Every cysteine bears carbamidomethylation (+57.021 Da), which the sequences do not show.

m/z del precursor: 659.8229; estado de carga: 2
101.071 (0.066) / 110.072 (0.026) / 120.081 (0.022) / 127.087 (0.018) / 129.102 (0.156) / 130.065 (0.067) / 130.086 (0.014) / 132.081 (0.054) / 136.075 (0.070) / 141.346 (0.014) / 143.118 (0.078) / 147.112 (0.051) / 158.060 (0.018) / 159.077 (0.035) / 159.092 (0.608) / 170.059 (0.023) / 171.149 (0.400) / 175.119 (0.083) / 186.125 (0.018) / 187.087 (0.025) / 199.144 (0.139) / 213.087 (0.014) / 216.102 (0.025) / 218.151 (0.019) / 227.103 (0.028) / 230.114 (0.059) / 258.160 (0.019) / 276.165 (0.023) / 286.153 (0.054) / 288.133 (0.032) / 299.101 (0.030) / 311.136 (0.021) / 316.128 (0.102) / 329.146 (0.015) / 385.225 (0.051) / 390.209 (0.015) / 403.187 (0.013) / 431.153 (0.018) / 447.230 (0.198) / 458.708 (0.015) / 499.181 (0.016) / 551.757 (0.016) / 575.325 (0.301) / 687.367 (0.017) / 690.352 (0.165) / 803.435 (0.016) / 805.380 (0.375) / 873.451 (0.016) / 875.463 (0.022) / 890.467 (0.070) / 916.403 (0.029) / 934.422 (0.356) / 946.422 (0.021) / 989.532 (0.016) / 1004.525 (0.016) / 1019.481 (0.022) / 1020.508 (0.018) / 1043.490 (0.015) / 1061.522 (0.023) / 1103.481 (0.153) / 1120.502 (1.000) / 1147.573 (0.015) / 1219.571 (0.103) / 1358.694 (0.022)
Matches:
* VVWEDDKGNTR [very strong, 99%]
Calculated monoisotopic mass: 1317.6313 Da; Matched intensity: 77%; Backbone bonds with an ion: 10 of 10; Source protein: Glutamate dehydrogenase (BJF96_g5908, A0A2J8CWT2); Location: 51-61; Observed mass: 1317.631 Da; Stretches of unproven order: none
Marked peaks:
175.119	y1
276.165	y2
390.209	y3
447.230	y4
575.325	y5
690.352	y6
805.380	y7
934.422	y8
1120.502	y9
1219.571	y10
199.144	b2
385.225	b3
1043.490	b9
916.403	y8-H2O
458.708	y8-H2O++
1103.481	y9-NH3
171.149	a2
186.125	internal-KG
258.160	internal-VW-CO
286.153	internal-VW
288.133	internal-WE-CO
316.128	internal-WE
431.153	internal-WED
159.092	immonium W

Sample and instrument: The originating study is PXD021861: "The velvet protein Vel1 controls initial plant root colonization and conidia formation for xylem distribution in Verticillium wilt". Sample: Verticillium dahliae JR2. Experimental condition: strain: JR2; material: mycelium; medium: potato dextrose medium; time: 72 h growth; extract: GFP-Trap affinity pull-down. The digesting enzyme was trypsin. Analysis was carried out on Q Exactive HF. Fragment m/z values are singly charged equivalents where a charge could be assigned, and as recorded otherwise.